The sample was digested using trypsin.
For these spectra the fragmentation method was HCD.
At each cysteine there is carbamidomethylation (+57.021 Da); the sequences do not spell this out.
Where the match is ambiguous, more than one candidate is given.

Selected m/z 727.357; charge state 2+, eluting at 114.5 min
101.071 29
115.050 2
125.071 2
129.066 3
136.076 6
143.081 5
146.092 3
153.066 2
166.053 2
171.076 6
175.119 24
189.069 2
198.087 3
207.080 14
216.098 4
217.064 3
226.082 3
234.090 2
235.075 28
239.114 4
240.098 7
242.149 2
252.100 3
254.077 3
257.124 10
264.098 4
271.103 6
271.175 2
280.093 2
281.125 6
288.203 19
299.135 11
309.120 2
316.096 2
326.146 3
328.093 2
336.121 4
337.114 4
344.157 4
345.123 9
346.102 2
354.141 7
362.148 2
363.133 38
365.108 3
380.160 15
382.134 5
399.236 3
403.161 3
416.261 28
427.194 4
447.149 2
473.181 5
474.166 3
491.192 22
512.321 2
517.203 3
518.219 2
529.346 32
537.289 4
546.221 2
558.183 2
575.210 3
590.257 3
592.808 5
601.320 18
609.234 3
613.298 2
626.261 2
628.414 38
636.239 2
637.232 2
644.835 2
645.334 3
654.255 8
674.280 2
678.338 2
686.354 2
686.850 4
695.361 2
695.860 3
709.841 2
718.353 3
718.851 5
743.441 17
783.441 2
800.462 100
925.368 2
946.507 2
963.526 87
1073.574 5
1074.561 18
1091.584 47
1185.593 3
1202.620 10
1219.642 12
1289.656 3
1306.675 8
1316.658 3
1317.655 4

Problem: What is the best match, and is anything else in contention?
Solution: M(+15.99)SQQYGDVLQIR
Probability correct: 0.99

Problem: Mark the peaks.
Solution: 101.07 is imm Q; 136.08 is imm Y; 171.08 is b2-CH4SO+; 175.12 is y1+; 198.09 is int(SQ-H2O); 207.08 is a2+; 216.10 is int(SQ); 217.06 is b2-H2O+; 235.08 is b2+; 242.15 is int(LQ); 257.12 is int(QQ); 271.18 is y2-NH3+; 288.20 is y2+; 299.14 is b3-CH4SO+; 326.15 is int(SQQ-H2O); 336.12 is int(YGD); 344.16 is int(SQQ); 345.12 is b3-H2O+; 363.13 is b3+; 399.24 is y3-NH3+; 416.26 is y3+; 427.19 is b4-CH4SO+; 473.18 is b4-H2O+; 474.17 is b4-NH3+; 491.19 is b4+; 512.32 is y4-NH3+; 529.35 is y4+; 537.29 is y9-H2O++; 590.26 is b5-CH4SO+; 601.32 is y10-H2O++; 626.26 is a5+; 628.41 is y5+; 636.24 is b5-H2O+; 637.23 is b5-NH3+; 644.84 is y11-H2O++; 645.33 is y11-NH3++; 654.26 is b5+; 695.36 is precursor-CH4SO++; 695.86 is precursor-CH4SO++ M+1; 718.35 is precursor-H2O++; 718.85 is precursor-NH3++; 743.44 is y6+; 783.44 is y7-NH3+; 800.46 is y7+; 925.37 is b8+; 946.51 is y8-NH3+; 963.53 is y8+; 1073.57 is y9-H2O+; 1074.56 is y9-NH3+; 1091.58 is y9+; 1202.62 is y10-NH3+; 1219.64 is y10+; 1289.66 is y11-NH3+; 1306.68 is y11+